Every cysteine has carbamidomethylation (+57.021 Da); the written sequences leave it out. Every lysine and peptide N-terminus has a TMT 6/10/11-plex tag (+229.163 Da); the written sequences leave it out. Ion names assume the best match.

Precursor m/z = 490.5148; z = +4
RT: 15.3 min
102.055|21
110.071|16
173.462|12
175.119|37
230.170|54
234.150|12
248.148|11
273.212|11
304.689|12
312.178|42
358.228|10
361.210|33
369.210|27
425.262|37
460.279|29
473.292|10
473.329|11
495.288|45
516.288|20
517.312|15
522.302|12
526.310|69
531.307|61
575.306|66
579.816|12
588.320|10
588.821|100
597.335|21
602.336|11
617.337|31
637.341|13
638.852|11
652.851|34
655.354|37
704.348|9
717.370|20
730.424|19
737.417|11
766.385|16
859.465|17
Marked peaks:
588.821,b_6++
526.310,y_4
575.306,b_3
531.307,b_5++
230.170,whole tag
312.178,y_2
425.262,y_3
175.119,y_1
655.354,y_5
652.851,b_7++
361.210,b_1
460.279,b_2
102.055,Imm-E
717.370,b_8++
110.071,Imm-H
766.385,y_6-NH3
637.341,y_5-H2O
522.302,b_5-H2O++
579.816,b_6-H2O++
602.336,int(DEK)
473.292,int(KD)
704.348,b_4
Suggested sequence: MVDEKDQETLHR
Match confidence: 99%
Close rivals: n/a
Modifications: only the fixed ones; Formula: C77[13C]8H141N21[15N]2O27S; Error: +0.2 ppm; Backbone bonds with an ion: 11 of 11; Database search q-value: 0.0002; Protein: Dynein axonemal heavy chain 17 (DNAH17, Q9UFH2); Position in protein: 2696-2707; Protein's organism: Homo sapiens; Measured neutral mass: 1958.030 Da
Another precursor seems to contribute: QHLEITGGQVR, charge 3, m/z 489.61; its peaks: b_2 495.288, y_5 516.288, y_6 617.337, y_7 730.424, b_4 737.417, y_8 859.465

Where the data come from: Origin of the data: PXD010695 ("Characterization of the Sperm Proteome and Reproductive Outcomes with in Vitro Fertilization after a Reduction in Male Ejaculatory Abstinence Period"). The origin of the sample is Homo sapiens. Sample details: material: sperm from semen; clinical group: normal. Proteolysis: trypsin. MS instrument: Orbitrap Fusion | fragmentation: HCD.